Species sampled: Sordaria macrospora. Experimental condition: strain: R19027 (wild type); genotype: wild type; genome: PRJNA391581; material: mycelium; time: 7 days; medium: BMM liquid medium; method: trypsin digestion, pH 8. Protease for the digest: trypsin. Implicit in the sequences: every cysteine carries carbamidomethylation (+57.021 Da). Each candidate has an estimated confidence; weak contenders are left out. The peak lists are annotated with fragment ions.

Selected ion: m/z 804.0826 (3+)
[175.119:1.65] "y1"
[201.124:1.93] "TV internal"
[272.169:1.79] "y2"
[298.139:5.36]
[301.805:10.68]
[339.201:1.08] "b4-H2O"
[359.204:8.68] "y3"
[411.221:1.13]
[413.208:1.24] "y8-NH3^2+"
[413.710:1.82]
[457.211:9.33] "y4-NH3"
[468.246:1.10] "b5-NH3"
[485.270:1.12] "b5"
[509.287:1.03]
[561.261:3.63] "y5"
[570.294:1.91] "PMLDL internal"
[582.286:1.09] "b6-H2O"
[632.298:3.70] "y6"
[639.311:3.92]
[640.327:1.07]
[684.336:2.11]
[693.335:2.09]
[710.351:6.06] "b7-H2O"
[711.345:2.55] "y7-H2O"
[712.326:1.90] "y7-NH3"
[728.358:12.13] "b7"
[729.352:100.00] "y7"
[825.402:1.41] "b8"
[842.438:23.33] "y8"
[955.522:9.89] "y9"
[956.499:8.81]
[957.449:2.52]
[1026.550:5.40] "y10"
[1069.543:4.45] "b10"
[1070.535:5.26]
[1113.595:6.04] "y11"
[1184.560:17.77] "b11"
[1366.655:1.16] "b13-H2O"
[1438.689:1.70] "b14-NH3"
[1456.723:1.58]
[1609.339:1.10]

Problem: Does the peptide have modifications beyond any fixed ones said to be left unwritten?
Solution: None.

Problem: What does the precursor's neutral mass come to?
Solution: (m/z − 1.00728) × 3 = 2409.226 Da.

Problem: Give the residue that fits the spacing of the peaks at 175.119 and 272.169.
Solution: gap=97.050; residue=proline (P); residue mass=97.053

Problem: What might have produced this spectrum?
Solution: VGTVQDQPMLDLSAILPASDSPR
Confidence in the match: 99%
Runners-up: none